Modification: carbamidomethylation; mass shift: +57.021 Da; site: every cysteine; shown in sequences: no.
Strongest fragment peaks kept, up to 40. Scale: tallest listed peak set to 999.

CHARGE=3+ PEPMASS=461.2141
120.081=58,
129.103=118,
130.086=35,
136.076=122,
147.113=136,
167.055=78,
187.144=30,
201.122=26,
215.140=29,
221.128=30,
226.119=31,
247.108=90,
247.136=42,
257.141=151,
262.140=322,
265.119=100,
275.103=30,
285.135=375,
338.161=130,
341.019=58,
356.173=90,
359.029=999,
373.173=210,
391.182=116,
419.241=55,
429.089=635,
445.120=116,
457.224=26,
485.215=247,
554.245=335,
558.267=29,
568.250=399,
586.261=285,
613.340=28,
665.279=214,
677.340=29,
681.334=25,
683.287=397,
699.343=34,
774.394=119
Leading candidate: HFAETLEYEDK - 99%
Explained intensity: 61%; Bonds covered: 9 of 10; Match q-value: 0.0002; Measured neutral mass: 1380.620 Da
What each peak is: b5-H2O (568.25), y5 (683.29), b2 (285.14), y4 (554.25), y2 (262.14), b5 (586.26), b4 (485.22), y5-H2O (665.28), y3-H2O (373.17), a2 (257.14), y1 (147.11), b3-H2O (338.16), imm(Y) (136.08), y1-H2O (129.10), y3 (391.18), b3 (356.17), imm(F) (120.08), y1-NH3 (130.09), b6 (699.34), internal TL-CO (187.14), internal TL (215.14), a5 (558.27), b6-H2O (681.33)

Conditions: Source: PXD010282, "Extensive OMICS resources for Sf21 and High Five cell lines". Species listed for the study: Spodoptera frugiperda and Trichoplusia ni. Recorded for this sample: strain: High Five; material: cells; extract: tryptic peptides, high pH reversed-phase prefractionated; method: MaxQuant Andromeda peak list, HCD FTMS. The protein sample was treated with trypsin for digestion. Where isotope peaks gave a fragment's charge, it was converted to its singly charged m/z.